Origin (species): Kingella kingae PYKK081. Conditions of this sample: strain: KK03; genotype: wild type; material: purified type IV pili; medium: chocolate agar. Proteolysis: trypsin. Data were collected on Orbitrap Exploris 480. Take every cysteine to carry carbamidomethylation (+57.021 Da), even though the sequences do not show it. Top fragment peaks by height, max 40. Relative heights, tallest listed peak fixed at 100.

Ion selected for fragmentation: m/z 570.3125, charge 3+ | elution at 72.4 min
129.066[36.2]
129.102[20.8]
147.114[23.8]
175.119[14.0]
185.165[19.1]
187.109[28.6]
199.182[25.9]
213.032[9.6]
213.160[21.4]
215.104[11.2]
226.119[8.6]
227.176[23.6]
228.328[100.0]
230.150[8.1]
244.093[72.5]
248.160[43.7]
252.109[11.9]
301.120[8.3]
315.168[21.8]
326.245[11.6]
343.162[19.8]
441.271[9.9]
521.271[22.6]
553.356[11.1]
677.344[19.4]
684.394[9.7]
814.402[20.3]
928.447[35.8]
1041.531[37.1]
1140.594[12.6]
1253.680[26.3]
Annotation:
b2 129.066
y1-H2O 129.102
y1 147.114
int VI-CO 185.165
int DV-CO 187.109
int II-CO 199.182
int VI 213.160
int DV 215.104
int II 227.176
y2-H2O 230.150
b3 244.093
y2 248.160
int NH 252.109
a4 315.168
int VII 326.245
b4 343.162
int DVII 441.271
y10²⁺ 521.271
y7 677.344
y8 814.402
y9 928.447
y10 1041.531
y11 1140.594
y12 1253.680
ID: GADVIIVLNHSGLGDTK [firm, 99%]
Mods: none; Formula: C74H125N21O25; Matched intensity: 78%; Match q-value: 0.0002; From protein: 2',3'-cyclic-nucleotide 2'-phosphodiesterase/3'-nucleotidase (cpdB, A0AAX2J2Q8); Position in protein: 217-233; Measured neutral mass: 1707.916 Da